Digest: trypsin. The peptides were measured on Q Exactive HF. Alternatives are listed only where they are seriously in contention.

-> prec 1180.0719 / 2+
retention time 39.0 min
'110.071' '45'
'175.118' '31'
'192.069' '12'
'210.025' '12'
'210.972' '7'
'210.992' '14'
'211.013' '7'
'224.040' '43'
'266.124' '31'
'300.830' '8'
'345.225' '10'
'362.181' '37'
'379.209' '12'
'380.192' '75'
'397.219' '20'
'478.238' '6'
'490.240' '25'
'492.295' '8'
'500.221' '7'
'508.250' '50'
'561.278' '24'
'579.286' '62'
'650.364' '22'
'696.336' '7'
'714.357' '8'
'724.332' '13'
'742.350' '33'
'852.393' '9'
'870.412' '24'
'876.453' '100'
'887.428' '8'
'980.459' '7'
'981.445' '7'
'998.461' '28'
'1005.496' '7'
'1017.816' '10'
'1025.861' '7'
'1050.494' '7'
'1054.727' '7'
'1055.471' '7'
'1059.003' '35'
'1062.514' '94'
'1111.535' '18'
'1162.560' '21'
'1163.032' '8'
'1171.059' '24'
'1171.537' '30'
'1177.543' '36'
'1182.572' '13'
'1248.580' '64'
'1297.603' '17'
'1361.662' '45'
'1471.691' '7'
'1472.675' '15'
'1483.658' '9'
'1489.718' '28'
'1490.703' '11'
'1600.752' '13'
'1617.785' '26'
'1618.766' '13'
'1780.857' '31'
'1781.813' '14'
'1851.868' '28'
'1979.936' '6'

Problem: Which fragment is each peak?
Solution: 175.12 = y1 +R; 345.23 = y3 +AV; 492.30 = y4 +F; 650.36 = y6 +AS; 876.45 = y8 +PE; 1005.50 = y9 +E; 1062.51 = y10 +G; 1177.54 = y11 +D; 1248.58 = y12 +A; 1361.66 = y13 +L; 1489.72 = y14 +Q; 1617.79 = y15 +Q; 1780.86 = y16 +Y; 1851.87 = y17 +A; 1979.94 = y18 +Q; 1059.00 = y19(2+) +H; 380.19 = b3 +EIH; 508.25 = b4 +Q; 579.29 = b5 +A; 742.35 = b6 +Y; 870.41 = b7 +Q; 998.46 = b8 +Q; 1111.54 = b9 +L; 1182.57 = b10 +A; 1297.60 = b11 +D; 1483.66 = b13 +GE; 1471.69 = y14-H2O; 1472.68 = y14-NH3; 1600.75 = y15-NH3; 1050.49 = y19-NH3(2+); 362.18 = b3-H2O; 490.24 = b4-H2O; 561.28 = b5-H2O; 724.33 = b6-H2O; 852.39 = b7-H2O; 980.46 = b8-H2O; 981.45 = b8-NH3; 714.36 = a6; 1171.06 = prec-H2O(2+); 1171.54 = prec-NH3(2+); 266.12 = int. HQ; 379.21 = int. IHQ; 500.22 = int. HQAY; 110.07 = Imm-H

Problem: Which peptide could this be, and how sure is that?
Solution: EIHQAYQQLADGEPEASFAVR, confident

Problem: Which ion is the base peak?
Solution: m/z 876.453: y8, the last 8 residues (PEASFAVR), charge 1+.

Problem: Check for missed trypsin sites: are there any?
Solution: Zero.

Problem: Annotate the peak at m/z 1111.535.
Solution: m/z 1111.535: b9, the first 9 residues (EIHQAYQQL), charge 1+.

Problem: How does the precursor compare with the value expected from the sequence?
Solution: Theory gives m/z 1180.0693; the error is then +2.2 ppm.